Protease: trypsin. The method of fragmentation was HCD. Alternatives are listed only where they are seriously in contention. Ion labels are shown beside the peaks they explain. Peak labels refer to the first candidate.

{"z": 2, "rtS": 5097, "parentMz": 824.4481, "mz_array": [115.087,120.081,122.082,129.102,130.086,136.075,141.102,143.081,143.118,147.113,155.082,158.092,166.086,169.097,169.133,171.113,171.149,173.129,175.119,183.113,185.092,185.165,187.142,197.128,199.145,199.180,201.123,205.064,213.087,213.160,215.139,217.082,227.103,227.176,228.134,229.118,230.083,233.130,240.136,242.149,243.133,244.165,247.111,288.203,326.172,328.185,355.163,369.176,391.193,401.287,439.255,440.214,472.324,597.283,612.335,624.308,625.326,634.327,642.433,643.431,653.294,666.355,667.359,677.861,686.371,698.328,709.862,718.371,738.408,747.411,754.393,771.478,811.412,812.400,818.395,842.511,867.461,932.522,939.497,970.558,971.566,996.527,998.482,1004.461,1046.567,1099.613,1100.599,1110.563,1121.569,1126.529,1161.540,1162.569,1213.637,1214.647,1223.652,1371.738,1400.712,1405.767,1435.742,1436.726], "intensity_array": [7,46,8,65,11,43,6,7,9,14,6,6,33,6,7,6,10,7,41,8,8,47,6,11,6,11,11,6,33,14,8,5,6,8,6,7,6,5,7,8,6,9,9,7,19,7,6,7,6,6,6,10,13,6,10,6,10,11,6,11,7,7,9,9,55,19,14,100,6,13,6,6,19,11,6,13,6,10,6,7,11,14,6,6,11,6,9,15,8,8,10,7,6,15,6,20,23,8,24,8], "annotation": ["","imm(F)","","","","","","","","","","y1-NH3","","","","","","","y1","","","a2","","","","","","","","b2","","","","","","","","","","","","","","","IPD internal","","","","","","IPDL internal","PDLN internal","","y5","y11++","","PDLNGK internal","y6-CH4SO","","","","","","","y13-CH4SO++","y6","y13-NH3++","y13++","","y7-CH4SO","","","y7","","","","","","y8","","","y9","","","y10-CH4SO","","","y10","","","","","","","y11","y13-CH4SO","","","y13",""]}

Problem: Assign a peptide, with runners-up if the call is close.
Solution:
1. VIPDLNGKLTGM[+15.9949]AFR | 99%

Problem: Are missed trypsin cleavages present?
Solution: Yes; the enzyme missed 1, after K8.

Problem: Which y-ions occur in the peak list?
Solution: y1, y5, y6, y7, y8, y9, y10, y11 and y13.

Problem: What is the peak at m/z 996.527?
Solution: m/z 996.527 is due to y9, that is, the last 9 residues (GKLTGMAFR), charge 1+.

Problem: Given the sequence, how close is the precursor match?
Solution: Calculated m/z: 824.4480; error: +0.1 ppm.